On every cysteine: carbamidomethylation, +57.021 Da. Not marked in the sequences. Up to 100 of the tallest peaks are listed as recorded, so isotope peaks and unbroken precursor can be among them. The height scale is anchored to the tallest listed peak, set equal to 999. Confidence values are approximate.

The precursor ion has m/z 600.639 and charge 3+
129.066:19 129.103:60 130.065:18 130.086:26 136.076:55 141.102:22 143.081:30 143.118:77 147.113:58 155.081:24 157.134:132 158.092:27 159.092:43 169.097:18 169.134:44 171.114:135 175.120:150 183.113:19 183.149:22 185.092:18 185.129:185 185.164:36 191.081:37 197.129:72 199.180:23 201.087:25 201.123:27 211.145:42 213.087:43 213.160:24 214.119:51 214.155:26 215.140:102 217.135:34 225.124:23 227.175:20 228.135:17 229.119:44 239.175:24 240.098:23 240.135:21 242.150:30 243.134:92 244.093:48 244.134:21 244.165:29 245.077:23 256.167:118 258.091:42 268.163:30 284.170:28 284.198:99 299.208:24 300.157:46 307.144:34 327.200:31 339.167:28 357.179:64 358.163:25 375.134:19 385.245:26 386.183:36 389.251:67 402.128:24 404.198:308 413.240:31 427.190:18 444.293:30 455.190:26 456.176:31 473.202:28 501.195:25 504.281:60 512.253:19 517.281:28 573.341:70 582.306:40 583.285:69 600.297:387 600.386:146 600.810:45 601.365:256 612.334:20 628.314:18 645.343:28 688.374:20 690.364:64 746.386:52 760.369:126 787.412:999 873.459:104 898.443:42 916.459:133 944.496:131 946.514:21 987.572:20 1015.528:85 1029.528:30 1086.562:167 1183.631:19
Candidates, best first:
- ELPDTATQEEIEAVVR (highly likely, 90%)
Matched intensity: 10%; Bond coverage: 5 of 15; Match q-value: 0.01; From protein: Bifunctional protein FolD (folD, A0ABY3YZT5); Organism: Streptomyces rimosus; Neutral mass: 1798.895 Da; Order not fixed by the main ion series: E1-L2, P3-Q8, E9-I11, A13-V15
Fragment annotation:
| m/z | ion |
|---|---|
| 158.092 | y1-NH3 |
| 175.120 | y1 |
| 215.140 | a2 |
| 225.124 | b2-H2O |
| 243.134 | b2 |
| 244.134 | b2 M+1 |
| 444.293 | y4 |
| 573.341 | y5 |
| 944.496 | y8 |

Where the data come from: The sample is from Streptomyces rimosus subsp. rimosus. Recorded for this sample: material: cells. Digest: trypsin. Acquisition was done on Q Exactive HF. These are deconvoluted peaks, so an ion of higher charge, the precursor included, can appear at its 1+ m/z.